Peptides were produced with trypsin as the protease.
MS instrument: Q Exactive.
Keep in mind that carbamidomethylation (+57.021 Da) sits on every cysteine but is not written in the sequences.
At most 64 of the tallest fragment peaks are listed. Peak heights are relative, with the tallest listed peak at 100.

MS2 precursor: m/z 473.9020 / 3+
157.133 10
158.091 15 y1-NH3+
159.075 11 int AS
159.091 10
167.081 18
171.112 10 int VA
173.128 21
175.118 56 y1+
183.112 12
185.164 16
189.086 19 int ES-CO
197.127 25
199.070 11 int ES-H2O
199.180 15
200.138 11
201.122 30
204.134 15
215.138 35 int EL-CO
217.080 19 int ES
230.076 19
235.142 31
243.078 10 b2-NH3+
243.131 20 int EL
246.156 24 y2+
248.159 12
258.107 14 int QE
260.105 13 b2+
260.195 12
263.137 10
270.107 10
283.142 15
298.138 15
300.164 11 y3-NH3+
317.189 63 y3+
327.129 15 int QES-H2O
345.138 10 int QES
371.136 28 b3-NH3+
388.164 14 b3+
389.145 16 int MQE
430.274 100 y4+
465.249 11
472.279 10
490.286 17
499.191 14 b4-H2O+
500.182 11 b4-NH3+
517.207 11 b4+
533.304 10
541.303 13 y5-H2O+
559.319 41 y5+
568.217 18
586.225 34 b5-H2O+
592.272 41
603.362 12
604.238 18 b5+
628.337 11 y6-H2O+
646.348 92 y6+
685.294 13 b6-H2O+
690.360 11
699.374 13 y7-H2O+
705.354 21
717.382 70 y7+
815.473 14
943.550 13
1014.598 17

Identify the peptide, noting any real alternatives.
QMQESVASELAAR
Estimated confidence: 99%
Other contenders: -

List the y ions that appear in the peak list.
y1, y2, y3, y4, y5, y6 and y7.

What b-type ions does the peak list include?
b2, b3, b4 and b5.